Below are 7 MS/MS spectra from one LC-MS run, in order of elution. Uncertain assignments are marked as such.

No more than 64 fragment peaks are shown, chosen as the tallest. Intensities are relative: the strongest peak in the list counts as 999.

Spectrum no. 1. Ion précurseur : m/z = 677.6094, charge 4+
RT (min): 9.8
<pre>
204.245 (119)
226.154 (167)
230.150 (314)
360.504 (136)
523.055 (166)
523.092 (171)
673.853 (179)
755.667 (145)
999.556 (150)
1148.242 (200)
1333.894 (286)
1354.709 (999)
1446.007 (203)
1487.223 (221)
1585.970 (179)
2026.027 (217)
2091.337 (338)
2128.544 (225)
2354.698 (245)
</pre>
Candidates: none found
Measured neutral mass: 2706.408 Da

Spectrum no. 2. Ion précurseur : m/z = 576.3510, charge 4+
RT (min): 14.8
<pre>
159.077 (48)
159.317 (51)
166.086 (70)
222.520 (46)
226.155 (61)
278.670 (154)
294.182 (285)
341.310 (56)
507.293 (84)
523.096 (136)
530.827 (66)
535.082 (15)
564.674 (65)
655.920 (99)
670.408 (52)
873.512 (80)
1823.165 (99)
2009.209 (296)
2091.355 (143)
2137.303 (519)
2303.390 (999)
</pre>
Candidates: {"RRKDAKSVKIKKNKDNVKF": "strong"}
Explained intensity: 46% | Source protein: Large ribosomal subunit protein eL38 (RPL38, P63173) | Measured neutral mass: 2301.375 Da | Order not shown by the fragments: R1-D4, A5-K11, K12-D15, N16-V17
Assigned peaks: 166.086: y1, 278.670: b4^2+, 294.182: y2, 507.293: y4, 655.920: b11^2+, 670.408: b17^3+, 2009.209: b17, 2137.303: b18

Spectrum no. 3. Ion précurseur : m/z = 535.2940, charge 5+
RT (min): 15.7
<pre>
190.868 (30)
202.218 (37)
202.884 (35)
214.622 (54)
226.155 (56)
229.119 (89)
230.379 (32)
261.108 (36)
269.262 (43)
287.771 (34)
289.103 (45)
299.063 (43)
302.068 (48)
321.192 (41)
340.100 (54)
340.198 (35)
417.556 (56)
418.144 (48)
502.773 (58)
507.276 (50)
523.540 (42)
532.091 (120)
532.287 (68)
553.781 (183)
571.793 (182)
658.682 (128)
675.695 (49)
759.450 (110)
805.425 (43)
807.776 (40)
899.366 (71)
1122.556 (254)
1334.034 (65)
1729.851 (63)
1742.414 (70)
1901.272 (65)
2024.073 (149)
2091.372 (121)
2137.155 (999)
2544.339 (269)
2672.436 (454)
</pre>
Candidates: not identified
Measured neutral mass: 2671.434 Da

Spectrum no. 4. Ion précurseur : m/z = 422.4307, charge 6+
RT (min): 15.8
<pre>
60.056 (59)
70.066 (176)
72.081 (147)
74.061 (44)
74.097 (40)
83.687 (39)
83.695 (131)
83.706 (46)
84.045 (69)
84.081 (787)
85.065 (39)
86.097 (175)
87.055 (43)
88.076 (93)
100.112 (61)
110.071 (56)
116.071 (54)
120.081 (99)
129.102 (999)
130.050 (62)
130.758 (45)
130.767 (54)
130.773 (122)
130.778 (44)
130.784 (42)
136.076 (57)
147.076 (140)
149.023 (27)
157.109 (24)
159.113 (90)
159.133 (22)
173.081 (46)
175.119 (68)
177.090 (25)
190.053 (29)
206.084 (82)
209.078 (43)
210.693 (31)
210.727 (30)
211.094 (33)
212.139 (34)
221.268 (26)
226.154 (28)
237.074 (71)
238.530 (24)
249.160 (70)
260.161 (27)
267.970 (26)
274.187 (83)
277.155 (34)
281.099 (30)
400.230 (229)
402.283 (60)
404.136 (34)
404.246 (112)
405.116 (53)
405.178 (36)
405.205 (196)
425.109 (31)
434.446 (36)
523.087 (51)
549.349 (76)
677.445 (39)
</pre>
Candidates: {"RKDAKSVKIKKNKDNVKFKVR": "strong"}
Explained intensity: 32% | Source protein: Large ribosomal subunit protein eL38 (RPL38, P63173) | Measured neutral mass: 2528.541 Da | Order not shown by the fragments: R1-D3, A4-V16
Assigned peaks: 72.081: imm. V, 84.081: imm. K-17, 86.097: imm. L/I, 87.055: imm. N, 120.081: imm. F, 157.109: y1-18, 175.119: y1, 274.187: y2, 400.230: b3, 402.283: y3, 549.349: y4, 677.445: y5

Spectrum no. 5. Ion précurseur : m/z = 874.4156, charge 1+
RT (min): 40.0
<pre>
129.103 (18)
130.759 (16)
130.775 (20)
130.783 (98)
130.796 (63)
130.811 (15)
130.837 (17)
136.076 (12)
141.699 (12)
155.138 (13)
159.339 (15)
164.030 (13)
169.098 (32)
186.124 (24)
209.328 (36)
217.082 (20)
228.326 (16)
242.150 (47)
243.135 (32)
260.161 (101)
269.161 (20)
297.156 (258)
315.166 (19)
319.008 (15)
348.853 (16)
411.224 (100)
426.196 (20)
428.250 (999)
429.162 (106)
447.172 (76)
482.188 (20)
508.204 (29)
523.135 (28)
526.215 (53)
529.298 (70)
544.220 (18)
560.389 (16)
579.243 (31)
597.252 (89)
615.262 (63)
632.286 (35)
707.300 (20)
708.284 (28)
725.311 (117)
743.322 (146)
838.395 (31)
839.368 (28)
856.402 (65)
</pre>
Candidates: {"ETDTPAQL": "very strong"}
Explained intensity: 75% | Measured neutral mass: 873.408 Da | Order not shown by the fragments: E1-D3
Assigned peaks: 169.098: int. PA, 217.082: int. TD, 242.150: y2-18, 260.161: y2, 297.156: int. PAQ, 411.224: y4-17, 428.250: y4, 429.162: b4-18, 447.172: b4, 526.215: b5-18, 529.298: y5, 544.220: b5, 597.252: b6-18, 615.262: b6, 725.311: b7-18, 743.322: b7, 856.402: p-18

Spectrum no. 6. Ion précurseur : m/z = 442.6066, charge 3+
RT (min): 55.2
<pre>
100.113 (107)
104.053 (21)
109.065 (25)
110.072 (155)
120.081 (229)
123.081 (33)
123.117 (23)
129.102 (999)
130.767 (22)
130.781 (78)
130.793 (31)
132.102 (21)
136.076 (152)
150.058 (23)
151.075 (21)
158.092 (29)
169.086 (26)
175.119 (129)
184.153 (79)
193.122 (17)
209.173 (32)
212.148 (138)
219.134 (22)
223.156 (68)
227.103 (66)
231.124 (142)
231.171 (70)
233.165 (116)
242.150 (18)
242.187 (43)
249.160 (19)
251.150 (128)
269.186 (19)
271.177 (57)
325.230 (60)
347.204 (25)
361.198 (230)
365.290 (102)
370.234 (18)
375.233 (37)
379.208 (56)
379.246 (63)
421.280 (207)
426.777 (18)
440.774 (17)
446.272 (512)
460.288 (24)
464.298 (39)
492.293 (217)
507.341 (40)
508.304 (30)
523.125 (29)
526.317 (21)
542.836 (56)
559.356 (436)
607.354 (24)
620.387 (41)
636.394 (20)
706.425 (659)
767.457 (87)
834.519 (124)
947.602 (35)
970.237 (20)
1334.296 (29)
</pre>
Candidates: {"(ac)-AKHLKFIARTV": "very strong"}
Explained intensity: 53% | Source protein: Small ribosomal subunit protein bS21m (MRPS21, P82921) | Measured neutral mass: 1324.798 Da | Order not shown by the fragments: A1-K2, T10-V11
Assigned peaks: 110.072: imm. H, 120.081: imm. F, 219.134: y2, 223.156: int. HL-28, 242.150: b2, 242.187: int. LK, 251.150: int. HL, 271.177: y5-18^2+, 361.198: b3-18, 375.233: y3, 379.208: b3, 379.246: int. KHL, 440.774: b7^2+, 446.272: y4, 464.298: a4, 492.293: b4, 507.341: int. KHLK, 526.317: int. HLKF, 542.836: y9^2+, 559.356: y5, 620.387: b5, 706.425: y6, 767.457: b6, 834.519: y7, 947.602: y8

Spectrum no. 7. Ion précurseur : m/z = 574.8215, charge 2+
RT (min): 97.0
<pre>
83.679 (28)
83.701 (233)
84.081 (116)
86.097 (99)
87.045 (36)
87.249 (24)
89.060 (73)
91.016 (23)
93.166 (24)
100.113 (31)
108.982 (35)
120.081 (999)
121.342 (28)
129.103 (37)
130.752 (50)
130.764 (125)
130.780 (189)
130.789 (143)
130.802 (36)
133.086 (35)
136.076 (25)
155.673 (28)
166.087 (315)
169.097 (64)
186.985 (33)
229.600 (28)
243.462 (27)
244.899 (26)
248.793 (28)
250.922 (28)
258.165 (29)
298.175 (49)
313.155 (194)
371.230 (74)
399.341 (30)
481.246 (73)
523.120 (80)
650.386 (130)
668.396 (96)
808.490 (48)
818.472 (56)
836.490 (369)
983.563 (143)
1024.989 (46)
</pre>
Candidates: {"KELPLSPAFF": "strong"}
Explained intensity: 64% | Source protein: Pre-B-cell leukemia transcription factor-interacting protein 1 (PBXIP1, Q96AQ6) | Measured neutral mass: 1147.628 Da | Order not shown by the fragments: K1-L3, P4-S6, P7-A8
Assigned peaks: 84.081: imm. K-17, 86.097: imm. L/I, 120.081: imm. F, 166.087: y1, 169.097: int. PA, 298.175: int. PLS, 313.155: y2, 371.230: b3, 481.246: y4, 650.386: b6-18, 668.396: b6, 808.490: a8, 818.472: b8-18, 836.490: b8, 983.563: b9

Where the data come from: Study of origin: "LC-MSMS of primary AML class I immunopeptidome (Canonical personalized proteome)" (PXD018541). The biological source of the sample is Homo sapiens. Sample details: material: leukemic blasts; clinical group: acute myeloid leukemia; extract: MHC class I peptides. No protease step here; the peptides were measured undigested. The instrument was Q Exactive HF.